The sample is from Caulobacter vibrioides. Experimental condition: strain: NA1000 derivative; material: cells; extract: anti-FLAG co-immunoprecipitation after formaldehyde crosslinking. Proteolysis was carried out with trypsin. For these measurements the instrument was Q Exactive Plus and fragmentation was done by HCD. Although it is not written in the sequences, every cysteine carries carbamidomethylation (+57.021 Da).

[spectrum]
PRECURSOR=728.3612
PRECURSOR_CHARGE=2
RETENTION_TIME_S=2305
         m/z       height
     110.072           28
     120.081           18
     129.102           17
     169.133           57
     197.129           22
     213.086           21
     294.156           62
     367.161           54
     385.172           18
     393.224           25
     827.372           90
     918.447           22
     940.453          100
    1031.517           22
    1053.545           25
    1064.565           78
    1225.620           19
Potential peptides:
1) ETATLICYEVTR | highly likely
Modifications: only the fixed ones
Chemical formula: C62H102N16O22S
Mass error: +0.2 ppm
Cleavages seen: 4 of 11
Ions assigned: 827.372 -> y_6, 940.453 -> y_7 +I, 1053.545 -> y_8 +L, 1225.620 -> y_10 +AT, 213.086 -> b_2-H2O, 385.172 -> b_4-H2O